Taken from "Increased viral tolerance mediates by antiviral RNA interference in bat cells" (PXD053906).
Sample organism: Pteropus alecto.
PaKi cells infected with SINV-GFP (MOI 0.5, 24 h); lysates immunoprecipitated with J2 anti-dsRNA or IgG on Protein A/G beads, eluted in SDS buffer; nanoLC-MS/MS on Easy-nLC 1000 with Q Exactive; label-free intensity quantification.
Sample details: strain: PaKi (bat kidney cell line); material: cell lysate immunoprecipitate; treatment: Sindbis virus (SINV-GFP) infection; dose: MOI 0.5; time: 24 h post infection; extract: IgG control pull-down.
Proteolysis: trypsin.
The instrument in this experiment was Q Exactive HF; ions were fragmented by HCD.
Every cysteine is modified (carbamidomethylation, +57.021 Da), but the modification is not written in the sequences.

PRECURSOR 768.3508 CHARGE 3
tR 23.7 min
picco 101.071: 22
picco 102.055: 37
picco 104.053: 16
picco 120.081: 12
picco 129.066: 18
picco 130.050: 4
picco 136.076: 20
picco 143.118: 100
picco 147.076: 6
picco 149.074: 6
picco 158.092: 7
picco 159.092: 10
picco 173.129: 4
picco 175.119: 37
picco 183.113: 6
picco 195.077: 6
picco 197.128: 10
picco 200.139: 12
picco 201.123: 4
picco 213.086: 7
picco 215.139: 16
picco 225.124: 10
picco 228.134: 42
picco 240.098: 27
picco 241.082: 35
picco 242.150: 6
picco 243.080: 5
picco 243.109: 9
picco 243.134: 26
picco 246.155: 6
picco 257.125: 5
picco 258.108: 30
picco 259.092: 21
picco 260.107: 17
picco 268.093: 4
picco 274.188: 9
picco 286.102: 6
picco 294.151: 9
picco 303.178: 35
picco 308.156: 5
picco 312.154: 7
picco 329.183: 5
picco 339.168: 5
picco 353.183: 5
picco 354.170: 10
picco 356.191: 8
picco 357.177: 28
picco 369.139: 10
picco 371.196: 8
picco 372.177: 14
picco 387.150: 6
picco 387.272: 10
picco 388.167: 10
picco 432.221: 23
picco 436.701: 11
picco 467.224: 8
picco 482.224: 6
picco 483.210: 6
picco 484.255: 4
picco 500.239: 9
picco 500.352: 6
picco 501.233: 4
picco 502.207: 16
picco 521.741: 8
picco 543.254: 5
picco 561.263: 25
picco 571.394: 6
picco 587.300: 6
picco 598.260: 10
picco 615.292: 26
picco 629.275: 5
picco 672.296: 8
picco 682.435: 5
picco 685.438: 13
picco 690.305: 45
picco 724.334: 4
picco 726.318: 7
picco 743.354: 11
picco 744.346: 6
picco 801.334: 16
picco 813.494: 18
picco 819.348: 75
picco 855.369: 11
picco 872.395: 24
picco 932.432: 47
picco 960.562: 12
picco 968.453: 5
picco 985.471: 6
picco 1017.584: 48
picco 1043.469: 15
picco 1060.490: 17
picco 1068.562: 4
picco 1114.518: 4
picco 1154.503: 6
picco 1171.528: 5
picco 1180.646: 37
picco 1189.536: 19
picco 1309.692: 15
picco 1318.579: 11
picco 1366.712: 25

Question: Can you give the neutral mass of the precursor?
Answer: 2302.031 Da, from (m/z − 1.00728) × 3.

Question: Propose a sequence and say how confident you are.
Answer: MQQNIQELEEQLEEEEGAR (prob. 99%)

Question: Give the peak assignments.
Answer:
* 101.071 = Imm-Q
* 102.055 = Imm-E
* 104.053 = Imm-M
* 158.092 = y1-NH3
* 175.119 = y1
* 240.098 = int. EGA-H2O
* 243.080 = b2-NH3
* 246.155 = y2
* 258.108 = int. EGA
* 260.107 = b2
* 303.178 = y3
* 356.191 = int. QNI
* 369.139 = int. EEQ-H2O
* 372.177 = int. ELE
* 387.150 = int. EEQ
* 388.167 = b3
* 432.221 = y4
* 484.255 = int. QQNI
* 500.239 = int. QELE
* 502.207 = b4
* 521.741 = y9-H2O^2
* 543.254 = y5-H2O
* 561.263 = y5
* 587.300 = a5
* 598.260 = b5-NH3
* 615.292 = b5
* 672.296 = y6-H2O
* 690.305 = y6
* 726.318 = b6-NH3
* 743.354 = b6
* 801.334 = y7-H2O
* 819.348 = y7
* 855.369 = b7-NH3
* 872.395 = b7
* 932.432 = y8
* 968.453 = b8-NH3
* 985.471 = b8
* 1043.469 = y9-NH3
* 1060.490 = y9
* 1114.518 = b9
* 1171.528 = y10-H2O
* 1189.536 = y10
* 1318.579 = y11

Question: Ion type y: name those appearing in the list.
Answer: y1, y2, y3, y4, y5, y6, y7, y8, y9, y10 and y11.

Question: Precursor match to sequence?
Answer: Using the theoretical m/z of 768.3534, one obtains an error of -3.4 ppm.

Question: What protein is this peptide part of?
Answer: Myosin-9 (PAL_GLEAN10015410, L5KG11), residues 962 to 980.

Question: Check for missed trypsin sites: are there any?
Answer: It has none.